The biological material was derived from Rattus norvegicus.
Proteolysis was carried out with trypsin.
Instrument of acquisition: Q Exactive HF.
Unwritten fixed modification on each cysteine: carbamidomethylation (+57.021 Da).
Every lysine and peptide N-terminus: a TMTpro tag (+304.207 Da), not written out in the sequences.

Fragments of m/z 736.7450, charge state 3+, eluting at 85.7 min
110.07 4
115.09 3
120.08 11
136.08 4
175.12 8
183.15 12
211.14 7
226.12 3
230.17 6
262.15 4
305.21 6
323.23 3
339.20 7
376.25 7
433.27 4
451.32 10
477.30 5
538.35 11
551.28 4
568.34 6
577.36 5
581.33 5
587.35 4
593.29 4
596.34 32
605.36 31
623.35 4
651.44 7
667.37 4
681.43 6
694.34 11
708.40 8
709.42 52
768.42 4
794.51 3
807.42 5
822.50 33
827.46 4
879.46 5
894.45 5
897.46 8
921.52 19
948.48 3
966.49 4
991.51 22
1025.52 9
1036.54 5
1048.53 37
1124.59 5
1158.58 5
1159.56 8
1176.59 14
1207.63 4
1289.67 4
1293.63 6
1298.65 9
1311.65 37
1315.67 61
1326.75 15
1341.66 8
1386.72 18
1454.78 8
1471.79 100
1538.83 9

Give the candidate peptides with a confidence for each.
AGYIIPLQGPSLTTTESR
Assignment confidence: 0.99
Not ruled out: none

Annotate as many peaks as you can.
b4 709.42
y10 1048.53
b5 822.50
b3 596.34
y9 991.51
y13 1386.72
y11 1176.59
y6 694.34
y11-NH3 1159.56
y1 175.12
b1 376.25
int. PLQ 339.20
a4 681.43
a3 568.34
intact tag 305.21
y8 894.45
y11-H2O 1158.58
y7 807.42
y2 262.15
y12 1289.67
b2 433.27
y5 593.29
imm. Y 136.08
a5 794.51

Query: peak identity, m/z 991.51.
Ion: y9. m/z: 991.51. Corresponds to the last 9 residues (PSLTTTESR), charge 1+.

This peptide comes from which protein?
Lysosomal alpha-glucosidase (Gaa, Q6P7A9), residues 821 to 838.

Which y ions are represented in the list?
y1, y2, y5, y6, y7, y8, y9, y10, y11, y12 and y13.

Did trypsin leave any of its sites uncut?
Zero.